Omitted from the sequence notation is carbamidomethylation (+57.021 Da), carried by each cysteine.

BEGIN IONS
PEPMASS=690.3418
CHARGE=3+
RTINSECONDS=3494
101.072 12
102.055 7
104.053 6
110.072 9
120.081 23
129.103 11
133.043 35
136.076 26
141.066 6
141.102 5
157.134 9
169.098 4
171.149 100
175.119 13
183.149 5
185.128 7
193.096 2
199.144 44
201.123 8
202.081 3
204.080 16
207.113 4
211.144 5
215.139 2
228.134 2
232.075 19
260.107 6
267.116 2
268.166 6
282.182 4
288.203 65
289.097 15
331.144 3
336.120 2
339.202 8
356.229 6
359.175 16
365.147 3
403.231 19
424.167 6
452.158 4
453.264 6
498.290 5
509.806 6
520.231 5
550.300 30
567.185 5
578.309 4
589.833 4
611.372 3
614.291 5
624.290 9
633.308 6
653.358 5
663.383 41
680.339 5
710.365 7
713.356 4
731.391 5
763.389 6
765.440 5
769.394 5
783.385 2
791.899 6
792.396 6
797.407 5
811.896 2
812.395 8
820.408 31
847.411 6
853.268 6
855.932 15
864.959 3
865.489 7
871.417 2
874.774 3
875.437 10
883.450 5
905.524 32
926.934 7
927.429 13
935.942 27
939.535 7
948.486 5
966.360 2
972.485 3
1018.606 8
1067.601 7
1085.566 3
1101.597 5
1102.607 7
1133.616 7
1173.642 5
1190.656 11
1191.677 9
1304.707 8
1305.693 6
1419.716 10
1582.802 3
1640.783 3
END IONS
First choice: VVCAGYDNGDIKLFDLRN, 0.98
PTMs: only the fixed ones; Mass error: -0.6 ppm; Matched intensity: 50%; Bonds covered: 9 of 17; Protein: Dynein axonemal assembly factor 10 (DNAAF10, Q96MX6); Protein positions: 182-199; Order not fixed by the main ion series: G9-D10, K12-N18
Fragment matches: 905.524 (y7+); 453.264 (y7++); 1018.606 (y8+ +I); 509.806 (y8++); 1190.656 (y10+ +GD); 1304.707 (y11+ +N); 1419.716 (y12+ +D); 710.365 (y12++); 1582.802 (y13+ +Y); 791.899 (y13++); 820.408 (y14++ +G); 855.932 (y15++ +A); 935.942 (y16++ +C); 199.144 (b2+ +VV); 359.175 (b3+ +C); 783.385 (y13-NH3++); 811.896 (y14-NH3++); 847.411 (y15-NH3++); 926.934 (y16-H2O++); 927.429 (y16-NH3++); 171.149 (a2+); 204.080 (internal CA-CO); 232.075 (internal CA); 260.107 (internal VC); 289.097 (internal CAG); 331.144 (internal VCA); 336.120 (internal GYD); 452.158 (internal CAGY); 120.081 (F immonium); 133.043 (C(cam) immonium); 136.076 (Y immonium); 792.396 (y13++ 13C)

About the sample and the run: The sample analysed here came from Homo sapiens. Sample conditions: strain: Jurkat; extract: K-GG peptide immunoprecipitation; method: SILAC triple labelling (light/medium/heavy), basic reversed-phase fractionation; fraction: basic reversed-phase fraction 6. Fragmentation used: HCD.